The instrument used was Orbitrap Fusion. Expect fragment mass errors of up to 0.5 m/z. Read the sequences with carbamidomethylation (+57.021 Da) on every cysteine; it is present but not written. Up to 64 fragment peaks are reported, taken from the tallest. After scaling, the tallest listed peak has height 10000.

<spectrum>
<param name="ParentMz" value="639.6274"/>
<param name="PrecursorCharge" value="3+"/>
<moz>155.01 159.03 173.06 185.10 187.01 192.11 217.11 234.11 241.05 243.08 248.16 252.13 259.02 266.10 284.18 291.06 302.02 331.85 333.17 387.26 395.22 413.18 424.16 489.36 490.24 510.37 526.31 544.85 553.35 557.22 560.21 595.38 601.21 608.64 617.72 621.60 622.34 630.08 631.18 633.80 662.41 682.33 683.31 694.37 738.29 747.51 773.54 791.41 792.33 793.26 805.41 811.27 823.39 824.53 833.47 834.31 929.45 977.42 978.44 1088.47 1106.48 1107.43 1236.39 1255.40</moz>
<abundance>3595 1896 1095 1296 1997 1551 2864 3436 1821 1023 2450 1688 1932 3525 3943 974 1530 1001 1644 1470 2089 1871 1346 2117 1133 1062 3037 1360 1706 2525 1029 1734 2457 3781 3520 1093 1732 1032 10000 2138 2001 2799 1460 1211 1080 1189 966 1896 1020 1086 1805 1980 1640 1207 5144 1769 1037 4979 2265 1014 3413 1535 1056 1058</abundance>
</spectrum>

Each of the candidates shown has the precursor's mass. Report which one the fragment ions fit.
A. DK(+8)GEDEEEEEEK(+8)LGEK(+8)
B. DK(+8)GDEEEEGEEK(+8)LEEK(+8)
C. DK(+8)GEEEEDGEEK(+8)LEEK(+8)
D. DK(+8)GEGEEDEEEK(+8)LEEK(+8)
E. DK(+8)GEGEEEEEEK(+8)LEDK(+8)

B, which is DK(+8)GDEEEEGEEK(+8)LEEK(+8). How many b and y ions match? 11 for A, 18 for B, 12 for C, 11 for D and 5 for E.

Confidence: firm
Explained peaks: 155.01 -> y(1)+, 284.18 -> y(2)+, 413.18 -> y(3)+, 526.31 -> y(4)+, 662.41 -> y(5)+, 331.85 -> y(5)++, 791.41 -> y(6)+, 977.42 -> y(8)+, 489.36 -> y(8)++, 1106.48 -> y(9)+, 747.51 -> y(12)++, 833.47 -> y(14)++, 252.13 -> b(2)+, 424.16 -> b(4)+, 682.33 -> b(6)+, 811.27 -> b(7)+, 1255.40 -> b(11)+, 266.10 -> y(2)-H2O+, 1088.47 -> y(9)-H2O+, 234.11 -> b(2)-H2O+, 291.06 -> b(3)-H2O+, 793.26 -> b(7)-H2O+, 633.80 -> parent-H2O+++, 683.31 -> b(6)+ iso1, 792.33 -> y(6)+ iso1, 978.44 -> y(8)+ iso1, 1107.43 -> y(9)+ iso1